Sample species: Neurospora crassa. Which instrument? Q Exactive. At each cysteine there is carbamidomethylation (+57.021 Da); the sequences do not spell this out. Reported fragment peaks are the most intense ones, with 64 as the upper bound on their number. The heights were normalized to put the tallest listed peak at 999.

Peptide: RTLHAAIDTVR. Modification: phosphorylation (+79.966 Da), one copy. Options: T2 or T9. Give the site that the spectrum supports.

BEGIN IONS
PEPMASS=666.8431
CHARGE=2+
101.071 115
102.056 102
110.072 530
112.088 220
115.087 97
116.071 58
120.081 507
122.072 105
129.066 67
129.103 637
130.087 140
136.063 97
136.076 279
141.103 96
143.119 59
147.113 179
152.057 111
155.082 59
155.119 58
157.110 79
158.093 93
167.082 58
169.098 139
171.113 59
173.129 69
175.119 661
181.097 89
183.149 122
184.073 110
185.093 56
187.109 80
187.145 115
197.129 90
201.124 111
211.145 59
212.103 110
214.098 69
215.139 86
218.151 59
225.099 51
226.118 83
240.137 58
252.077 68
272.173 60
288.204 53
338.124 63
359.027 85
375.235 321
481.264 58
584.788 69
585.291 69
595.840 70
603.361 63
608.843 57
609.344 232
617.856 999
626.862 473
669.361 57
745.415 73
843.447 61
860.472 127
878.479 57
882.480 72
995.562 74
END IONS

There is a fit between y3 at 375.235, y7 at 745.415 and y9 at 995.562 and T2, and none between y3 at 375.235, y7 at 745.415 and y9 at 995.562 and T9. The modified residue is T2: RT[Phospho]LHAAIDTVR.

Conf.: very high
Fragment matches: 110.072 = immonium H, 112.088 = immonium R-NH3, 157.110 = y1-H2O, 158.093 = y1-NH3, 175.119 = y1, 338.124 = b2, 375.235 = y3, 481.264 = b9-H3PO4^2, 617.856 = precursor-H3PO4^2, 745.415 = y7, 860.472 = b8-H3PO4, 882.480 = y8, 995.562 = y9